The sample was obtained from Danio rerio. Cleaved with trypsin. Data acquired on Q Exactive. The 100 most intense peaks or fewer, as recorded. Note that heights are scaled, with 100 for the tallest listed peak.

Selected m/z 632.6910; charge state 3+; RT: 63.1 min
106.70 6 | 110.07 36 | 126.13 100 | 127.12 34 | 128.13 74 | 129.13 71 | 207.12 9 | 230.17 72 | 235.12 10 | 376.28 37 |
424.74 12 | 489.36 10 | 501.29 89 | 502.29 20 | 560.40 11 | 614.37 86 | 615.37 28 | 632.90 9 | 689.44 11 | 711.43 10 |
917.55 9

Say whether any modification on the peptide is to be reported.
Yes - a TMT 6/10/11-plex tag on the N-terminus and a TMT 6/10/11-plex tag on K13.

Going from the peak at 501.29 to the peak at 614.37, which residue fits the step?
Delta = 113.08; match: leucine or isoleucine (L/I) (residue mass 113.08).

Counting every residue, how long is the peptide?
13 residues in total.

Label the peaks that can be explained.
110.07,imm H
126.13,tag reporter
127.12,tag reporter
128.13,tag reporter
129.13,tag reporter
207.12,PH-CO internal
230.17,tag ion
235.12,PH internal
376.28,y1
424.74,b6++
489.36,y2
501.29,b3
502.29,b3 M+1
560.40,y3
614.37,b4
615.37,b4 M+1
689.44,y4
711.43,b5
917.55,y6

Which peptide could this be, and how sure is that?
(+229.16)-AAELPHMDIEALK(+229.16)
Chance of being right: 0.99